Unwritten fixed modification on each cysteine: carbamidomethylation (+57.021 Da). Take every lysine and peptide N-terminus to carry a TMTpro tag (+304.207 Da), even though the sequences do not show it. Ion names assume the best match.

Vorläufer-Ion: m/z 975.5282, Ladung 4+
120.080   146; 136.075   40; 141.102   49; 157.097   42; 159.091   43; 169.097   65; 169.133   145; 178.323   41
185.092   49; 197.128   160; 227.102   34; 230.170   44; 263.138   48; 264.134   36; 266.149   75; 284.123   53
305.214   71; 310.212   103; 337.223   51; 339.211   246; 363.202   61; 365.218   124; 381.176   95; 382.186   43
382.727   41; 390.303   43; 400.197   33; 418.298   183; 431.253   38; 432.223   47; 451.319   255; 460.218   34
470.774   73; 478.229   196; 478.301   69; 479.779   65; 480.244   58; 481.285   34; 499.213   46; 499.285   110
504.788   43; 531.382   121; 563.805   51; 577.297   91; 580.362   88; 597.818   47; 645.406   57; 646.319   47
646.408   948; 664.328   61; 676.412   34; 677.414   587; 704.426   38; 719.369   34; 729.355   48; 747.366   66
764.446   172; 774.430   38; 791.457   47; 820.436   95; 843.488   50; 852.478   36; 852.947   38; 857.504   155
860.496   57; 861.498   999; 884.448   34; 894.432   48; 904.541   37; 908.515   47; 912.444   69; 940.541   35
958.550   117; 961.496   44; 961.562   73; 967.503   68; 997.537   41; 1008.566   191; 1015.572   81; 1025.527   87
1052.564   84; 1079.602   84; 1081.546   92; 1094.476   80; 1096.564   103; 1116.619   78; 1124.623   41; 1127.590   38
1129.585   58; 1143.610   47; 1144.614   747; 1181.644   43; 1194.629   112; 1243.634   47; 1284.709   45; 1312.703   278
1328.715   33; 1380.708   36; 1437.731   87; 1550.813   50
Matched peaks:
120.08	immonium F
141.10	int(PA-CO)
157.10	int(SP-CO)
169.10	int(PA)
169.13	int(PV-CO)
185.09	int(SP)
197.13	int(PV)
227.10	int(EP)
266.15	int(PAP)
284.12	int(GEP)
305.21	tag ion
310.21	int(PVL)
339.21	y3^2
363.20	int(PPPA)
365.22	int(PAPV)
381.18	int(PPAD)
382.73	y4^2
390.30	a1
418.30	b1
431.25	y5^2
451.32	y1
478.23	int(PPPAD)
478.30	int(PAPVL)
480.24	int(PPADV)
499.21	int(PNTGE)
504.79	y6^2
531.38	b2
577.30	int(PPPADV)
580.36	y2
646.41	b3
677.41	y3
764.45	y4
843.49	y5-H2O
857.50	b5
861.50	y5
940.54	b6-H2O
958.55	b6
1008.57	y6
1015.57	b7
1052.56	y17^2
1079.60	y7
1116.62	a8
1127.59	b8-NH3
1144.61	b8
1284.71	a10
1312.70	b10
Best candidate: ILDPNTGEPAPVLSSPPPADVSTFLAFPSPEK
Certainty: very high, 99%
Also possible: nothing close
Share of listed intensity explained: 72%
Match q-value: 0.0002
Protein match: Ran GTPase-activating protein 1 (RANGAP1, P46060)
Residues: 414-445
Species: Homo sapiens
Precursor neutral mass: 3898.084 Da

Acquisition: Species: Homo sapiens. The study tests whether the multi-kinase inhibitor Regorafenib acts through DHODH inhibition in neuroblastoma. Proteomes of SK-N-BE(2)C cells treated with Regorafenib or DMSO were compared with DHODH shRNA knockdown and LacZ control cells, three biological replicates each. All samples were multiplexed in one TMTpro 18-plex set and fractionated. Sample details: strain: SK-N-BE(2)C; material: cells; medium: DMEM with 10% fetal bovine serum; mixed conditions: Regorafenib vs DMSO vehicle, DHODH shRNA knockdown vs LacZ control; fraction: fraction 7. The proteins underwent trypsin digestion. The mass spectrometer used was Orbitrap Fusion Lumos, with HCD as the fragmentation method.